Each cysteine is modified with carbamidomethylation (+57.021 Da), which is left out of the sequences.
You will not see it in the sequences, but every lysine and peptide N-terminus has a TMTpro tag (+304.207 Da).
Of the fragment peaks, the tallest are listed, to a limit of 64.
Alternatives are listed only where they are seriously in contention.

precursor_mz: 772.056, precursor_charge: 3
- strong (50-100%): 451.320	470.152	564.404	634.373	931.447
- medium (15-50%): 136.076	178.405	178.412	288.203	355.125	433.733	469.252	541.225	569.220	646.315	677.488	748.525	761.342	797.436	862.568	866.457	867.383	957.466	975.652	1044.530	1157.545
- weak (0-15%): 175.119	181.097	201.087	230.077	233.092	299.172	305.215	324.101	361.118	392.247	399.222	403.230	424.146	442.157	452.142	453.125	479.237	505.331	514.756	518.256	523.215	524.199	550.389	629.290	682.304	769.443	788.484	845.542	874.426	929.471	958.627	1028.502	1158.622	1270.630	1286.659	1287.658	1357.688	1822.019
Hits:
1. SLEYCAELLGLDQDDLR | 0.99
Elemental formula: C93[13C]7H161N23[15N]2O35S
Monoisotopic mass: 2313.1483 Da
Share of listed intensity explained: 39%
Bond coverage: 16 of 16
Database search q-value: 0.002
Species: Homo sapiens
Precursor neutral mass: 2313.146 Da
Cleavage: one end was not made by the enzyme
Order not shown by the fragments: none
Peak assignments: 136.076 immonium Y, 175.119 y1, 288.203 y2, 305.215 whole tag, 361.118 CAE internal, 392.247 b1, 399.222 LGLD internal, 403.230 y3, 505.331 b2, 518.256 y4, 629.290 y5-17, 634.373 b3, 646.315 y5, 761.342 y6, 769.443 a4, 797.436 b4, 874.426 y7, 929.471 a5, 931.447 y8, 957.466 b5, 1028.502 b6, 1044.530 y9, 1157.545 b7, 1270.630 b8, 1286.659 y11, 1287.658 y11+i, 1357.688 y12

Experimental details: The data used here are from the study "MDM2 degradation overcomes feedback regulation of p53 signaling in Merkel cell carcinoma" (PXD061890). The sample under study is from Homo sapiens. The digest was prepared with trypsin. For these measurements the instrument was Orbitrap Fusion Lumos and fragmentation was done by HCD.